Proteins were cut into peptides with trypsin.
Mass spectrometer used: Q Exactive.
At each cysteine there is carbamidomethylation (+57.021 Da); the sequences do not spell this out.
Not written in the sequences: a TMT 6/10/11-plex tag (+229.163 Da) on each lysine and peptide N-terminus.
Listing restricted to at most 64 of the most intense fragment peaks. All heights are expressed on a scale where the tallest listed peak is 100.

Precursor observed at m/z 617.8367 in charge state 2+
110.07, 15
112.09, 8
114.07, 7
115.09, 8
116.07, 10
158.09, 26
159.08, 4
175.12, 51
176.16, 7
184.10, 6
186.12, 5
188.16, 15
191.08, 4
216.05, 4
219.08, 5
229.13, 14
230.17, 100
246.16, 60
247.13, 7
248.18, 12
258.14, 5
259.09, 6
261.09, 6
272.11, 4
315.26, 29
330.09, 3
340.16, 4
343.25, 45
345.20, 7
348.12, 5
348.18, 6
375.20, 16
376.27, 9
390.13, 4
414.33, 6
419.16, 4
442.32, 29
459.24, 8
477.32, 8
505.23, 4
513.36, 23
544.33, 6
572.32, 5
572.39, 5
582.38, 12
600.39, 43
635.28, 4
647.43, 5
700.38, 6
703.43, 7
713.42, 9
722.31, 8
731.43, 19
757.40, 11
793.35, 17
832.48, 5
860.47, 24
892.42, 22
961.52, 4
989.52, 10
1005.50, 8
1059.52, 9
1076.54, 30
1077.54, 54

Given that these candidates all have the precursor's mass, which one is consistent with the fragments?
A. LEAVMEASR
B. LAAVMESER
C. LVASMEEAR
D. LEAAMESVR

Option C. A count of matched b and y ions gives 3 for A, 3 for B, 14 for C and 3 for D.

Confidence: confident
Explained peaks: [(112.09, "immonium R-NH3"), (158.09, "y1-NH3+"), (159.08, "internal AS"), (175.12, "y1+"), (191.08, "internal SM-CO"), (219.08, "internal SM"), (229.13, "y2-NH3+"), (230.17, "whole tag"), (246.16, "y2+"), (258.14, "internal VAS"), (259.09, "internal EE"), (261.09, "internal ME"), (315.26, "a1+"), (343.25, "b1+"), (348.12, "internal SME"), (375.20, "y3+"), (390.13, "internal MEE"), (414.33, "a2+"), (419.16, "internal ASME"), (442.32, "b2+"), (513.36, "b3+"), (572.39, "a4+"), (582.38, "b4-H2O+"), (600.39, "b4+"), (635.28, "y5+"), (703.43, "a5+"), (713.42, "b5-H2O+"), (722.31, "y6+"), (731.43, "b5+"), (793.35, "y7+"), (832.48, "a6+"), (860.47, "b6+"), (892.42, "y8+"), (961.52, "a7+"), (989.52, "b7+")]